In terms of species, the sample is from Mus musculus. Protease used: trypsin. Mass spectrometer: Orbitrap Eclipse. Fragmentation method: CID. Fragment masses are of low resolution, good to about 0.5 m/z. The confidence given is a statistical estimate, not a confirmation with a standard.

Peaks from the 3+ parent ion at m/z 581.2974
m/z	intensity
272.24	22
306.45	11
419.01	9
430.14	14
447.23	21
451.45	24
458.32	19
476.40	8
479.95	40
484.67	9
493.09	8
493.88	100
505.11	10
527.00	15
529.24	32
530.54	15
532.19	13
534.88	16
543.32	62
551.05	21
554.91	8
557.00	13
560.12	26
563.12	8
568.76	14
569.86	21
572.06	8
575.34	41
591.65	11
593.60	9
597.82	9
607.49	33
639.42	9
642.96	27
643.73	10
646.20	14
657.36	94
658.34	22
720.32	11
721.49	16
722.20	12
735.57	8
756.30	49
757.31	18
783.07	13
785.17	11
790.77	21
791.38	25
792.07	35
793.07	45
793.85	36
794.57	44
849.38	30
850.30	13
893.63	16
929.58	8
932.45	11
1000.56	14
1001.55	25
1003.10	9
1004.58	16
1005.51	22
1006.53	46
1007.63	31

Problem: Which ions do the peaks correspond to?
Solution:
- y2 +PR, 272.24
- y3 +W, 458.32
- y4 +A, 529.24
- y5 +Q, 657.36
- y6 +V, 756.30
- y7 +H, 893.63
- y7^2, 447.23
- y9^2 +C(+57.02)E, 591.65
- b3 +(+304.21)-PGT, 560.12
- b4 +C(+57.02), 720.32
- b5 +E, 849.38
- b6^2 +H, 493.88
- b7^2 +V, 543.32
- b8^2 +Q, 607.49
- b10^2 +AW, 735.57
- prec-H2O^3, 575.34
- y5 13C, 658.34
- y6 13C, 757.31
- b5 13C, 850.30

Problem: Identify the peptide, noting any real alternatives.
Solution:
- (+304.21)-PGTC(+57.02)EHVQAWPR: 99%

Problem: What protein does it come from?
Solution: Cytochrome P450 1A2 (Cyp1a2, P00186), residues 499 to 510.

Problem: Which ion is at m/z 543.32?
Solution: The annotation at m/z 543.32 is b7^2, which stands for the first 7 residues (PGTCEHV), charge 2+.

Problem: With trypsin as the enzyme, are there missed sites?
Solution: The peptide contains none.